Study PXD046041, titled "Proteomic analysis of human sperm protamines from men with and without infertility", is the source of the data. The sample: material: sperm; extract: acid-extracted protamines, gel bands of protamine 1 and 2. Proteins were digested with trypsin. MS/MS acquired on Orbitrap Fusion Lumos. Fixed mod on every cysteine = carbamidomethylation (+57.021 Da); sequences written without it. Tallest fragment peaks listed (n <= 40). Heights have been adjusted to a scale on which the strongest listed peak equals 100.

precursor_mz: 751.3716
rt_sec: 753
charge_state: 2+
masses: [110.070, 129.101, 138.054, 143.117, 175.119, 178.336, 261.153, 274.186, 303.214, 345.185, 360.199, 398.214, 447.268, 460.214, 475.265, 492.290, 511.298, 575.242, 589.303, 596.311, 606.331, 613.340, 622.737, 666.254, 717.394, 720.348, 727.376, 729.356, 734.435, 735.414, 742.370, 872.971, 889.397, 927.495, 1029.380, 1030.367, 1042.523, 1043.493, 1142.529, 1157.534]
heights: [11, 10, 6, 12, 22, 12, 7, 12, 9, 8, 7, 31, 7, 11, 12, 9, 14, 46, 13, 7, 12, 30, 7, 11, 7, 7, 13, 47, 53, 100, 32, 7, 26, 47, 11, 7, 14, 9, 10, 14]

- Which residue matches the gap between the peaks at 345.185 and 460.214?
  For a gap of 115.029, the match is aspartate (D), with residue mass 115.027.

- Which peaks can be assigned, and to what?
  175.119 is y1, 345.185 is b3, 360.199 is y3, 460.214 is b4, 575.242 is b5, 596.311 is y6-NH3, 613.340 is y6, 727.376 is y7, 742.370 is p-H2O++, 889.397 is b8, 927.495 is y9, 1042.523 is y10, 1043.493 is b10, 1142.529 is b11, 1157.534 is y11

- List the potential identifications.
  TSRDDSLNPGVQGR
Estimated confidence: 99%

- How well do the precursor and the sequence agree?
  Theoretical m/z = 751.3713, thus error = +0.4 ppm.

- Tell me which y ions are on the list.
  y1, y3, y6, y7, y9, y10 and y11.

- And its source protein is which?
  TP53-target gene 5 protein (TP53TG5, Q9Y2B4), residues 162 to 175.

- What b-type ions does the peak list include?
  b3, b4, b5, b8, b10 and b11.